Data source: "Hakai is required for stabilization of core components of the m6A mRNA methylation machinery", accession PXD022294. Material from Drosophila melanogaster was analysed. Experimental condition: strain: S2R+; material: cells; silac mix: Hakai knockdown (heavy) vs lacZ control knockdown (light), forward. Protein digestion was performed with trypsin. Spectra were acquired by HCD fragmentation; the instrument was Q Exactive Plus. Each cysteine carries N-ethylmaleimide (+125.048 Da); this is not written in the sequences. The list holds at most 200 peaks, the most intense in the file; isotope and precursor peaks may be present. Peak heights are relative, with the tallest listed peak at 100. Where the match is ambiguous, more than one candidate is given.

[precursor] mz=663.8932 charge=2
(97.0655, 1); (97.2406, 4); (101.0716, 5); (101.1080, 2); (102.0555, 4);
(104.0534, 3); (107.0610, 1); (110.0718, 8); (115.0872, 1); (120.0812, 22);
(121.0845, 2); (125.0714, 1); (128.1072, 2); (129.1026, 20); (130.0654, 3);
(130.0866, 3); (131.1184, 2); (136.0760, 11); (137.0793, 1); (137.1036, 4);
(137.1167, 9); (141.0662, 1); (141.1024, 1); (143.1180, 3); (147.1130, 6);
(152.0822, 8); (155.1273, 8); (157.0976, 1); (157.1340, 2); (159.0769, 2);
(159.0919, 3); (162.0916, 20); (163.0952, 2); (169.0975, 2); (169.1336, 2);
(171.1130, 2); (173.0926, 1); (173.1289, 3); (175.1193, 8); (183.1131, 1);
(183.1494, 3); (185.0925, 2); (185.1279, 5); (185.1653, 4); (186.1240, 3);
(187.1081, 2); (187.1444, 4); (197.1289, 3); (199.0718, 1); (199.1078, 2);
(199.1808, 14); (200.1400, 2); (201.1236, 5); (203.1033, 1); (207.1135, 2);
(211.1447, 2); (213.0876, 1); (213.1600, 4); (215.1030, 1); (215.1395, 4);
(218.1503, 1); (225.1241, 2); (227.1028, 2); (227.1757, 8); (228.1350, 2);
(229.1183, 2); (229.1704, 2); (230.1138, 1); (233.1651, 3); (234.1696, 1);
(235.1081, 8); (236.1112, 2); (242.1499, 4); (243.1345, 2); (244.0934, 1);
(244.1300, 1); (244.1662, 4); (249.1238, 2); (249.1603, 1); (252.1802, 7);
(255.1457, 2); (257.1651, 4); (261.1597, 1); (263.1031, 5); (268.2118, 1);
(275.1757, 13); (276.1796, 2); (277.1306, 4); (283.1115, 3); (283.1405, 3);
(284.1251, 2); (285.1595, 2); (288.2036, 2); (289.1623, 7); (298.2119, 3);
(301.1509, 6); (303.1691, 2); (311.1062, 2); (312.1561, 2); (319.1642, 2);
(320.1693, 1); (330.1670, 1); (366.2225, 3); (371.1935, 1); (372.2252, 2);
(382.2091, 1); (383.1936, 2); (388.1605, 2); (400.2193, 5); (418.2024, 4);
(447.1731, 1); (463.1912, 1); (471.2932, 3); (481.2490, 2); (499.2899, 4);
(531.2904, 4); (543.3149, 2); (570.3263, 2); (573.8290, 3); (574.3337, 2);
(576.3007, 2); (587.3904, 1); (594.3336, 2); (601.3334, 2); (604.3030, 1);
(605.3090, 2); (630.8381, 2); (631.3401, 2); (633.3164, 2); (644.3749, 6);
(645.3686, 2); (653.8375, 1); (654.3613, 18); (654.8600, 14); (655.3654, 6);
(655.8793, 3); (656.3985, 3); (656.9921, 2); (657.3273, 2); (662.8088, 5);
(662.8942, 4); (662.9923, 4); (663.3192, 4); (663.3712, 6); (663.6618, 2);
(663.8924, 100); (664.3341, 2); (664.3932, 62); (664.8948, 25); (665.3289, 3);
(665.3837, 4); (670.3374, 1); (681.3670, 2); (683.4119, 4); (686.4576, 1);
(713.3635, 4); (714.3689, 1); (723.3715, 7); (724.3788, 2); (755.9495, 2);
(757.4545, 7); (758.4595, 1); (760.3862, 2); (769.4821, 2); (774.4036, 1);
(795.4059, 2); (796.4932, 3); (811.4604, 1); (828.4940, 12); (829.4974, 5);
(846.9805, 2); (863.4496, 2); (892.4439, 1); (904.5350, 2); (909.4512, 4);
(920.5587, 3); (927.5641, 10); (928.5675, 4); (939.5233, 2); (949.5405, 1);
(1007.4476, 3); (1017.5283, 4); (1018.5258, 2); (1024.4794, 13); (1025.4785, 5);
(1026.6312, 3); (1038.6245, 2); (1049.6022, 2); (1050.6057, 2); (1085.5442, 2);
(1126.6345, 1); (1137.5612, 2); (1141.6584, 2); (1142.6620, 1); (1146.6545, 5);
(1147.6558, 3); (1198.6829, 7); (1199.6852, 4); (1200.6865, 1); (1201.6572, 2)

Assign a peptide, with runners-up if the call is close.
KGDVVALLLENR
Reliability: 99%
Competing matches: n/a

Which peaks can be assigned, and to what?
y1+ = 175.1193, y2+ = 289.1623, y3+ = 418.2024, y4+ = 531.2904, y5+ = 644.3749, y6+ = 757.4545, y7+ = 828.4940, y8+ = 927.5641, y9+ = 1026.6312, y10+ = 1141.6584, y11+ = 1198.6829, b2+ = 186.1240, b3+ = 301.1509, b4+ = 400.2193, b5+ = 499.2899, b6+ = 570.3263, b7+ = 683.4119, b8+ = 796.4932, b10+ = 1038.6245, b2-NH3+ = 169.0975, b3-H2O+ = 283.1405, b3-NH3+ = 284.1251, b4-H2O+ = 382.2091, b4-NH3+ = 383.1936, a1+ = 101.1080, a4+ = 372.2252, a5+ = 471.2932, parent++ = 663.8924, imm E = 102.0555, parent++ iso1 = 664.3932, parent++ iso2 = 664.8948, y6+ iso1 = 758.4595, y7+ iso1 = 829.4974, y8+ iso1 = 928.5675, y10+ iso1 = 1142.6620, y11+ iso1 = 1199.6852, y11+ iso2 = 1200.6865

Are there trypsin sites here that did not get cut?
1, after K1.

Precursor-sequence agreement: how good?
Compared with the calculated m/z (663.8906), the error amounts to +3.9 ppm.

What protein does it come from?
long-chain-fatty-acid--CoA ligase (Fatp1, E1JHE4), residues 225 to 236.